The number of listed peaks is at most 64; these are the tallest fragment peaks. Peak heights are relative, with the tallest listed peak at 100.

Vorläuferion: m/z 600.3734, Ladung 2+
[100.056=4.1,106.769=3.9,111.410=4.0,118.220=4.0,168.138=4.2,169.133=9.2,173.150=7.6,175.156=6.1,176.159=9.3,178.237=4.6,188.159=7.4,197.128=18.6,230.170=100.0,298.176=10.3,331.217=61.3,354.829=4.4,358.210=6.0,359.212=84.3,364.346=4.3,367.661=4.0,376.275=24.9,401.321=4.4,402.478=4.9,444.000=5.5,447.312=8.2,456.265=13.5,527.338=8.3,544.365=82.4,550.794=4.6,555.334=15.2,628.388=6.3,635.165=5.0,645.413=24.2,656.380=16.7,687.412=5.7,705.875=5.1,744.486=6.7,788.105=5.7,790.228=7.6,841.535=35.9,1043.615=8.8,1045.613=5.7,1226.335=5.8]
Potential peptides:
- [TMT6plex]-EPVTPAK[TMT6plex]	confident, 99%
Modified residues: a TMT 6/10/11-plex tag on the N-terminus and a TMT 6/10/11-plex tag on K7; Monoisotopic mass: 1198.7327 Da; Intensity explained: 79%; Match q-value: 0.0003
Peak identities:
[100.056=4.1 (unassigned),106.769=3.9 (unassigned),111.410=4.0 (unassigned),118.220=4.0 (unassigned),168.138=4.2 (unassigned),169.133=9.2 (int. PV-CO),173.150=7.6 (unassigned),175.156=6.1 (unassigned),176.159=9.3 (unassigned),178.237=4.6 (unassigned),188.159=7.4 (unassigned),197.128=18.6 (int. PV),230.170=100.0 (cleaved tag),298.176=10.3 (int. PVT),331.217=61.3 (a1),354.829=4.4 (unassigned),358.210=6.0 (unassigned),359.212=84.3 (b1),364.346=4.3 (unassigned),367.661=4.0 (unassigned),376.275=24.9 (y1),401.321=4.4 (unassigned),402.478=4.9 (unassigned),444.000=5.5 (unassigned),447.312=8.2 (y2),456.265=13.5 (b2),527.338=8.3 (a3),544.365=82.4 (y3),550.794=4.6 (unassigned),555.334=15.2 (b3),628.388=6.3 (y4-NH3),635.165=5.0 (unassigned),645.413=24.2 (y4),656.380=16.7 (b4),687.412=5.7 (unassigned),705.875=5.1 (unassigned),744.486=6.7 (y5),788.105=5.7 (unassigned),790.228=7.6 (unassigned),841.535=35.9 (y6),1043.615=8.8 (unassigned),1045.613=5.7 (unassigned),1226.335=5.8 (unassigned)]

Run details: Derived from Oryctolagus cuniculus. Conditions of this sample: strain: New Zealand White; material: left ventricular myocardium; tmt channels: daunorubicin-treated and saline control, 3 animals each. The digest was prepared with trypsin. How were the spectra acquired? On Q Exactive, using HCD.